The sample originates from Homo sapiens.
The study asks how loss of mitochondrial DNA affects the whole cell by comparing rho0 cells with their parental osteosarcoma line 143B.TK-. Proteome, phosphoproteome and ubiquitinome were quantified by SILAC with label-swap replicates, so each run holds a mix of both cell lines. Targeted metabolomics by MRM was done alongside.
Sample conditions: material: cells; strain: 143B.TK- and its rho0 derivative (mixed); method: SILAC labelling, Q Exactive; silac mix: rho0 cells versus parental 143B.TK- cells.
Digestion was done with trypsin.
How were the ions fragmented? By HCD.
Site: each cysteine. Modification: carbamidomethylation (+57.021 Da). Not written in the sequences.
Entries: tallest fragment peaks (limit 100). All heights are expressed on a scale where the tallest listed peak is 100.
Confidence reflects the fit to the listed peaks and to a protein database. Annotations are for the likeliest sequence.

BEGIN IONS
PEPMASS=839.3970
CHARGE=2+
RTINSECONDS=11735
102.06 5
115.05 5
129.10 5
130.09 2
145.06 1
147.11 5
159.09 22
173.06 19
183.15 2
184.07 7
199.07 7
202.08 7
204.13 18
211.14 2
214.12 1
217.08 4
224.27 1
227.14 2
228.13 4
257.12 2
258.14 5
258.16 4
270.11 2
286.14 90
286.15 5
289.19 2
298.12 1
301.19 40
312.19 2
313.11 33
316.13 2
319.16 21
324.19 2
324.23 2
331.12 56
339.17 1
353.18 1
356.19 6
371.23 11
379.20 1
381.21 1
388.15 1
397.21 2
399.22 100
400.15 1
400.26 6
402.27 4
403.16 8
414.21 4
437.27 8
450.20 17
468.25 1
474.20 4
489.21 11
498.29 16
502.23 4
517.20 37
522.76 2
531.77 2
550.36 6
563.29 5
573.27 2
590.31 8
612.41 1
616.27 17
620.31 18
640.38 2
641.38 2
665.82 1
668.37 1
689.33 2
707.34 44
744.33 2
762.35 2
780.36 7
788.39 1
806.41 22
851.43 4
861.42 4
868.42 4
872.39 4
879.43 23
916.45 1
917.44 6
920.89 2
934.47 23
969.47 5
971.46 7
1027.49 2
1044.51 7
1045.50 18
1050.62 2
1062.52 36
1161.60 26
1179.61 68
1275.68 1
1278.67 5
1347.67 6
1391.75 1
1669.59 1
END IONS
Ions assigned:
  147.11 y_1
  204.13 y_2
  319.16 y_3
  450.20 y_4
  563.29 y_5
  620.31 y_6
  707.34 y_7
  806.41 y_8
  934.47 y_9
  1062.52 y_10
  531.77 y_10²⁺
  1161.60 y_11
  1347.67 y_12
  115.05 b_1
  202.08 b_2
  331.12 b_3
  517.20 b_4
  616.27 b_5
  744.33 b_6
  872.39 b_7
  971.46 b_8
  129.10 y_1-H2O
  130.09 y_1-NH3
  689.33 y_7-H2O
  788.39 y_8-H2O
  916.45 y_9-H2O
  917.44 y_9-NH3
  1044.51 y_10-H2O
  1045.50 y_10-NH3
  522.76 y_10-H2O²⁺
  665.82 y_12-NH3²⁺
  184.07 b_2-H2O
  313.11 b_3-H2O
  489.21 a_4
  145.06 int SG
  173.06 int DG
  199.07 int SE-H2O
  217.08 int SE
  228.13 int VQ
  257.12 int QQ
  258.14 int SGL
  258.16 int WV-CO
  286.15 int WV
  298.12 int EW-H2O
  316.13 int EW
  356.19 int VQQ
  403.16 int SEW
  414.21 int WVQ
  502.23 int SEWV
  102.06 immonium E
  159.09 immonium W
Leading candidate: [Carbamyl]-ASEWVQQVSGLMDGK
Estimated confidence: very high
Other possibilities: -
Modifications: carbamylation on the N-terminus | Formula: C71H112N20O25S | Calculated mass: 1676.7828 Da | Precursor error: -2.0 ppm | Bonds covered: 14 of 14 | Protein: Alanine--tRNA ligase, cytoplasmic (AARS1, P49588) | Protein's organism: Homo sapiens | Order not fixed by the main ion series: none